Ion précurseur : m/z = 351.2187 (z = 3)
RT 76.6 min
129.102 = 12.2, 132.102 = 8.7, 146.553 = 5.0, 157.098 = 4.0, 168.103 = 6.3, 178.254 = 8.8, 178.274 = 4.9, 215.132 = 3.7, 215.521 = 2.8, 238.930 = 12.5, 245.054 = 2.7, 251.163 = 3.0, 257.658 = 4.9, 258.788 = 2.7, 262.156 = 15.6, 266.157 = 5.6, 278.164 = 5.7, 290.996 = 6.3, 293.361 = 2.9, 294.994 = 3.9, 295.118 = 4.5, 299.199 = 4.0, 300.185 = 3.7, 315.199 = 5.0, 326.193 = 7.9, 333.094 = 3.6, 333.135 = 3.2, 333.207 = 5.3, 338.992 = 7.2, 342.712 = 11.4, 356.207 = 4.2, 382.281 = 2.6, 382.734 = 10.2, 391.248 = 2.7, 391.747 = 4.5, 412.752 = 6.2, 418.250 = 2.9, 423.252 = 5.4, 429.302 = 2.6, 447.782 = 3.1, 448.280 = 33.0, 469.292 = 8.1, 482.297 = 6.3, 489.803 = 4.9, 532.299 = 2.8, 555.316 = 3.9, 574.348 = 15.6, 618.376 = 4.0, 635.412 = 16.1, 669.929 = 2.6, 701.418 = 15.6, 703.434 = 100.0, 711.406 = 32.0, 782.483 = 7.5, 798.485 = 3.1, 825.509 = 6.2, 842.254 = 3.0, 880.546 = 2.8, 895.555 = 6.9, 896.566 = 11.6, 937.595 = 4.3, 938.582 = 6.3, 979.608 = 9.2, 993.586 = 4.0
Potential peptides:
* GVPFRHLLL (prob. 99%)
Theoretical neutral mass: 1050.6338 Da; Bond coverage: 8 of 8; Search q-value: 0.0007; From protein: T-cell surface glycoprotein CD4 (CD4, P01730); Position in protein: 4-12; Species: Homo sapiens; Precursor neutral mass: 1050.634 Da; Order taken from the database: none
Annotation:
y(1) +L: 132.10
y(7): 895.56
y(7)++: 448.28
z(5): 635.41
z(6) +F: 782.48
z(6)++: 391.75
z(8)++ +VP: 489.80
b(2) +GV: 157.10
c(4): 418.25
c(5) +R: 574.35
c(6) +H: 711.41
c(6)++: 356.21
c(7)++ +L: 412.75
c(8)++ +L: 469.29
z(7)+H: 880.55
z(8)+H: 979.61
a(2): 129.10

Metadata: Taxon: Homo sapiens. Sample conditions: clinical group: acute myeloid leukemia; extract: HLA-bound peptides (immunoprecipitation). The peptides went into the measurement without being digested by a protease. Fragmentation type: EThcD.